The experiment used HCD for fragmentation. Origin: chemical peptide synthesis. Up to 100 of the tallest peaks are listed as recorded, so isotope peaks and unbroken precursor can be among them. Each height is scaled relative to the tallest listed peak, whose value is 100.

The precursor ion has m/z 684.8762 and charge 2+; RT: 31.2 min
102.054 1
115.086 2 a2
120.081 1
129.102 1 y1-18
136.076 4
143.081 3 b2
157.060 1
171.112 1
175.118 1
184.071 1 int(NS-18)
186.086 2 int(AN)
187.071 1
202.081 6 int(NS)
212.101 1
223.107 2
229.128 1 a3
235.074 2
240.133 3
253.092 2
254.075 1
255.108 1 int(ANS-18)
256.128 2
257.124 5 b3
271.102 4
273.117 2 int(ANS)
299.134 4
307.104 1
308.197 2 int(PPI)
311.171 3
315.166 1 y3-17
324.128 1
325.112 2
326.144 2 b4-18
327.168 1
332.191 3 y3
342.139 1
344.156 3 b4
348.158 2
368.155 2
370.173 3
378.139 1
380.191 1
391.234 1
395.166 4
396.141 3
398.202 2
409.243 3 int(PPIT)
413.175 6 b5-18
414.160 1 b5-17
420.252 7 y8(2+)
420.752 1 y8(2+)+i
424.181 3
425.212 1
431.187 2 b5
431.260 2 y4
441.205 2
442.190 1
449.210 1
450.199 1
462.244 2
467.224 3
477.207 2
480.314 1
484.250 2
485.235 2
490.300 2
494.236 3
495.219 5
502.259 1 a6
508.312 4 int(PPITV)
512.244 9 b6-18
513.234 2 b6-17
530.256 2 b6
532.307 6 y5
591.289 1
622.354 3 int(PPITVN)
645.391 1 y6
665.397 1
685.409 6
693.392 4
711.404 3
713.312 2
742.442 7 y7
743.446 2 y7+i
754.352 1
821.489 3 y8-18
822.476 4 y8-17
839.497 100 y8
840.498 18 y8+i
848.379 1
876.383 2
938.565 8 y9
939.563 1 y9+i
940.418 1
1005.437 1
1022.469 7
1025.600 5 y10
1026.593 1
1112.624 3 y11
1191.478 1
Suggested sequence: AANSSVPPITVNAK - 0.99
Calculated mass: 1367.7409 Da
Intensity explained: 66%
Cleavages seen: 10 of 13
Measured neutral mass: 1367.738 Da
Order not shown by the fragments: N12-K14